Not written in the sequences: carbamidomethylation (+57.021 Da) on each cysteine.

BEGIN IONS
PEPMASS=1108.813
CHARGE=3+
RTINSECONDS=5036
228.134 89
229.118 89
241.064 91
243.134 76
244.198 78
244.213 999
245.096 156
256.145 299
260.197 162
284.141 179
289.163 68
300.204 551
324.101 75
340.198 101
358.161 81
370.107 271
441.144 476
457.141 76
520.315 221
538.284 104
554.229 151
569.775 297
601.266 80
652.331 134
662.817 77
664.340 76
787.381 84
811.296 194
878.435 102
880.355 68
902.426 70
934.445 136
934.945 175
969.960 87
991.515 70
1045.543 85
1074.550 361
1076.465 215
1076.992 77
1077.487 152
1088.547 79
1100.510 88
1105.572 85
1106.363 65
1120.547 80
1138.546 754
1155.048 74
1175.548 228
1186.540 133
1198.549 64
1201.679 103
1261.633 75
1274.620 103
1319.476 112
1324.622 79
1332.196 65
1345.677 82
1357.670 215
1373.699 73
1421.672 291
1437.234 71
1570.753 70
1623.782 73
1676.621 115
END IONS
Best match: YCGSDEVYDTEIEDLNPWPM[+15.9949]EINYDLK (prob. 0.90)
Mods: oxidation on M20; Molecular formula: C146H210N32O53S2; Theoretical neutral mass: 3323.4162 Da; Matched intensity: 30%; Organism: Entamoeba histolytica
Fragment assignments: y2 +LK (260.197), y4 +YD (538.284), y5 +N (652.331), y9 (1138.546), y9²⁺ (569.775), y10 +W (1324.622), y10²⁺ (662.817), y11 +P (1421.672), b2 +YC (324.101), b7 (811.296), b11 (1319.476), b14 +IED (1676.621), y9-CH4SO (1074.550), y9-H2O (1120.547), int(IED) (358.161), int(PM[+15.9949]EIN) (601.266)

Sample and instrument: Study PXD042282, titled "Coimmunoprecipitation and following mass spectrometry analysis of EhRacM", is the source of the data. Derived from Entamoeba histolytica HM-1:IMSS. Sample details: strain: HM-1:IMSS; material: trophozoites; genotype: empty vector (pEhEx-HA mock); treatment: DSP crosslinking; medium: BIS medium; extract: anti-HA co-immunoprecipitation eluate. The peptides come from proteins digested with trypsin. The experiment used Orbitrap Fusion Lumos as its mass spectrometer.